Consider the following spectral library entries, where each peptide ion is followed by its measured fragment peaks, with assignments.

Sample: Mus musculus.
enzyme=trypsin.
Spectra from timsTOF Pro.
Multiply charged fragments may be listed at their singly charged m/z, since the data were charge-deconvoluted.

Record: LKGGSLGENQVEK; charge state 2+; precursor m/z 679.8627
- 242.182:4 b2+
- 258.141:2 y2-H2O+
- 276.153:2 y2+
- 375.220:2 y3+
- 425.246:2 b5-H2O+
- 431.220:1
- 443.257:2 b5+
- 464.240:2
- 485.260:2 y4-H2O+
- 486.249:2 y4-NH3+
- 493.246:1 y9-H2O++
- 500.250:2
- 503.284:2 y4+
- 528.349:1 a6+
- 542.287:3 b11++
- 556.342:6 b6+
- 607.767:1
- 613.358:1 b7+
- 617.316:6 y5+
- 640.252:2
- 653.833:2
- 672.358:1
- 727.304:1
- 728.386:1
- 742.399:2 b8+
- 743.331:4
- 746.361:1 y6+
- 760.388:1
- 785.369:1 y7-H2O+
- 786.376:2
- 790.379:2
- 803.384:19 y7+
- 824.387:2
- 839.395:1
- 856.471:2
- 857.448:1
- 863.381:1
- 871.418:4
- 899.444:1 y8-NH3+
- 914.421:1
- 916.466:9 y8+
- 970.485:3
- 971.448:1
- 984.505:1 b10+
- 985.486:2 y9-H2O+
- 1003.501:6 y9+
- 1023.453:2
- 1038.551:1
- 1056.584:1
- 1060.522:8 y10+
- 1066.554:2 b11-NH3+
- 1083.569:4 b11+
- 1099.507:2
- 1117.548:44 y11+
- 1195.598:4 b12-NH3+
- 1211.596:1
- 1213.610:3
- 1227.625:3 y12-H2O+
- 1245.636:46 y12+
- 1255.626:5
- 1323.680:4
- 1340.706:6
- 1358.718:100 parent+
- 2201.050:3
Posterior probability: 0.99

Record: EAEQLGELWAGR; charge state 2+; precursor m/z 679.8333
- 296.643:6
- 302.185:3
- 342.205:3
- 361.675:4
- 408.186:5
- 440.173:6 b4-H2O+
- 449.264:6
- 482.275:4
- 489.247:13 y4+
- 495.247:3
- 503.738:4
- 506.253:5
- 509.218:3
- 540.683:4
- 553.256:6 b5-H2O+
- 572.291:6
- 578.291:9
- 586.257:3
- 593.253:4
- 594.355:4
- 602.337:14 y5+
- 625.298:5
- 628.782:4
- 646.298:6
- 649.754:6
- 661.668:3
- 706.475:4
- 714.920:4
- 722.341:26
- 724.341:8
- 731.371:6 y6+
- 732.385:6
- 767.388:4
- 771.370:5 y7-NH3+
- 775.888:15
- 788.400:100 y7+
- 802.417:5
- 812.799:4
- 843.497:3
- 859.400:16
- 896.489:3
- 901.484:47 y8+
- 914.464:3
- 917.852:4
- 921.429:4
- 969.863:5
- 996.456:5
- 1006.474:13
- 1012.521:4 y9-NH3+
- 1029.550:16 y9+
- 1031.542:5
- 1038.495:4 b9-H2O+
- 1042.521:3
- 1117.514:4
- 1134.524:8
- 1141.584:5 y10-NH3+
- 1158.598:8 y10+
- 1274.583:4
- 1290.599:5
- 1323.627:5
- 1357.636:22
- 1403.697:11
- 1715.865:8
- 1810.871:12
Posterior probability: 0.99